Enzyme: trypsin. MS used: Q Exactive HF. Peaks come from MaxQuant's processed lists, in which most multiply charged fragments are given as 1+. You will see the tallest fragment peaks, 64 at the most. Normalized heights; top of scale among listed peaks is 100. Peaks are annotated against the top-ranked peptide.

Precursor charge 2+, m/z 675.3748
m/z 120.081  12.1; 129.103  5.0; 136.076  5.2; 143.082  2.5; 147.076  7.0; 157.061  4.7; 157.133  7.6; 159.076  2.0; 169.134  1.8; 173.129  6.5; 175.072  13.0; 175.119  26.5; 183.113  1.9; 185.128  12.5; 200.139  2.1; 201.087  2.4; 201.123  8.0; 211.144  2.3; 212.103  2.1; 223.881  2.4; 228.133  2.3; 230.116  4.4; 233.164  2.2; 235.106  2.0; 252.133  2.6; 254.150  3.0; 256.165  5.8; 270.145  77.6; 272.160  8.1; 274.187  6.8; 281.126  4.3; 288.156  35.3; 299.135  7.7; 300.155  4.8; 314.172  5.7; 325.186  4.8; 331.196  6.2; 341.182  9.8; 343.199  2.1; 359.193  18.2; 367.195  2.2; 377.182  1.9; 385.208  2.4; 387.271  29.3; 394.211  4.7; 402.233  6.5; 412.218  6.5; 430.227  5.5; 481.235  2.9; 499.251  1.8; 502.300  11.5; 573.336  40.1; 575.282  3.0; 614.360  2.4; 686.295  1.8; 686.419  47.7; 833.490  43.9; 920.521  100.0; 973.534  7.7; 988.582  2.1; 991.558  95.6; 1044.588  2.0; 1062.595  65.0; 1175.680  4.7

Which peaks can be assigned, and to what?
120.081 imm. F, 143.082 int. AA, 147.076 a2+, 157.061 b2-H2O+, 157.133 int. LA-CO, 159.076 int. AS, 173.129 int. SL-CO, 175.072 b2+, 175.119 y1+, 183.113 int. SL-H2O, 185.128 int. LA, 201.123 int. SL, 212.103 int. AAS-H2O, 230.116 int. AAS, 235.106 int. SF, 254.150 int. SLA-H2O, 256.165 int. LAA, 270.145 b3-H2O+, 272.160 int. SLA, 274.187 y2+, 288.156 b3+, 300.155 int. IAD, 331.196 a4+, 341.182 b4-H2O+, 343.199 int. SLAA, 359.193 b4+, 377.182 int. AASF, 387.271 y3+, 402.233 a5+, 412.218 b5-H2O+, 430.227 b5+, 499.251 b6-H2O+, 502.300 y4+, 573.336 y5+, 686.419 y6+, 833.490 y7+, 920.521 y8+, 991.558 y9+, 1044.588 y10-H2O+, 1062.595 y10+, 1175.680 y11+

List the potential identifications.
SSLAASFIADLVR (99%)

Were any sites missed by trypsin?
None were missed.

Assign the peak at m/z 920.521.
The ion y8+ gives the peak at m/z 920.521; it corresponds to the last 8 residues (SFIADLVR), charge 1+.

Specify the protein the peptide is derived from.
Phosphoacetylglucosamine mutase (BJF96_g8476, A0AA45AIW7), residues 306 to 318; number of other genes with the same peptide: 1.

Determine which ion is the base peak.
That peak, m/z 920.521, is y8+: the last 8 residues (SFIADLVR), charge 1+.